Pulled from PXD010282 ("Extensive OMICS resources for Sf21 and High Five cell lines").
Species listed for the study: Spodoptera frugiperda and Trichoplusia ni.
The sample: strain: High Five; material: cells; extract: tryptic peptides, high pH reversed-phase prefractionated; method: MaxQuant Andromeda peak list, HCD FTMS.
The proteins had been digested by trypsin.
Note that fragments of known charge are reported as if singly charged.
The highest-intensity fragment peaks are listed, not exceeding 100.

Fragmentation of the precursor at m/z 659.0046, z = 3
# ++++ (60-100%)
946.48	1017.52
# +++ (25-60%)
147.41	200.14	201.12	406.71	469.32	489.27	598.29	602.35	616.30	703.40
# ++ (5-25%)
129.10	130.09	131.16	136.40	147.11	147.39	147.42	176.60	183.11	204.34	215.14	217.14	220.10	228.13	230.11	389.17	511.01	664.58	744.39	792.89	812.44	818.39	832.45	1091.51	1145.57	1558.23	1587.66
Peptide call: QVTSEALTQANETLDNLK (confident, 99%)
Modifications: none | Mass error: +0.7 ppm | Intensity explained: 60% | Bond coverage: 10 of 17 | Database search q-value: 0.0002 | Taxon: Trichoplusia ni | Measured neutral mass: 1973.992 Da | Order not shown by the fragments: Q1-V2, T3-A6, L7-T8, D15-L17
Matched peaks: y1-H2O (129.10), y1-NH3 (130.09), y1 (147.11), int VT-H2O (183.11), a2 (200.14), int VT (201.12), int LT (215.14), b2 (228.13), int TQ (230.11), int TSEA (389.17), y4 (489.27), b6-H2O (598.29), y5 (602.35), b6 (616.30), y6 (703.40), y7 (832.45), y8 (946.48), y9 (1017.52), y10 (1145.57)